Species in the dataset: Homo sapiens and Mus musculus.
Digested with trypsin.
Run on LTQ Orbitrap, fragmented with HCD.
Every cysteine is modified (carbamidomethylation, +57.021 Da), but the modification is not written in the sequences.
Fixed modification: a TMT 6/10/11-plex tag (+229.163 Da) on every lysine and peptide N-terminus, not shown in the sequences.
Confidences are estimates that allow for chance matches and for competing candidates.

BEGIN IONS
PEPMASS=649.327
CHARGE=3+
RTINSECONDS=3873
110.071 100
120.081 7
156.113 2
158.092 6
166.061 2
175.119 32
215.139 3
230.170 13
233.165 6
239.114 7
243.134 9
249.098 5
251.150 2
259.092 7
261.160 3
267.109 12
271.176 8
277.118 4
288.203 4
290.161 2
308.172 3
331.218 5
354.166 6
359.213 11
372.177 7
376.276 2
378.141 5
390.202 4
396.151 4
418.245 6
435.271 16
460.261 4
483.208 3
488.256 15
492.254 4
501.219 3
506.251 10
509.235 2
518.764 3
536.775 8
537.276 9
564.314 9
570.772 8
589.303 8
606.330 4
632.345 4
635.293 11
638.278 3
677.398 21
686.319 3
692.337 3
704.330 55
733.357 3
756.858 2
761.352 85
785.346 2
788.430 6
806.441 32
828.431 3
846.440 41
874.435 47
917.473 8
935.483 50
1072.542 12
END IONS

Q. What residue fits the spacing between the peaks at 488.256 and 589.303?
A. The interval measures 101.047 and matches threonine (T), residue mass 101.048.

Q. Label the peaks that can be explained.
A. H immonium = 110.071; F immonium = 120.081; y1-NH3 = 158.092; y1 = 175.119; internal EL-CO = 215.139; intact tag = 230.170; internal FI-CO = 233.165; internal HE-CO = 239.114; internal EL = 243.134; internal HE-H2O = 249.098; internal LH = 251.150; internal EE = 259.092; internal FI = 261.160; internal HE = 267.109; y2-NH3 = 271.176; internal EF = 277.118; y2 = 288.203; internal GLH = 308.172; a1 = 331.218; internal EEL-H2O = 354.166; b1 = 359.213; internal EEL = 372.177; internal HEE-H2O = 378.141; internal LEF = 390.202; internal HEE = 396.151; y3-NH3 = 418.245; y3 = 435.271; a2 = 460.261; b2 = 488.256; internal EELE = 501.219; b7^2+ = 506.251; internal LHEE = 509.235; y8^2+ = 536.775; y8^2+ 13C = 537.276; y4 = 564.314; b8^2+ = 570.772; b3 = 589.303; b9^2+ = 635.293; y5 = 677.398; b4-H2O = 686.319; b4 = 704.330; a5 = 733.357; b5 = 761.352; y6-H2O = 788.430; y6 = 806.441; a6 = 846.440; b6 = 874.435; y7-H2O = 917.473; y7 = 935.483; y8 = 1072.542

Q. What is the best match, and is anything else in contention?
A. EETDGLHEELEFIR, probability 99%

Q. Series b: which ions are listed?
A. b1, b2, b3, b4, b5, b6, b7, b8 and b9.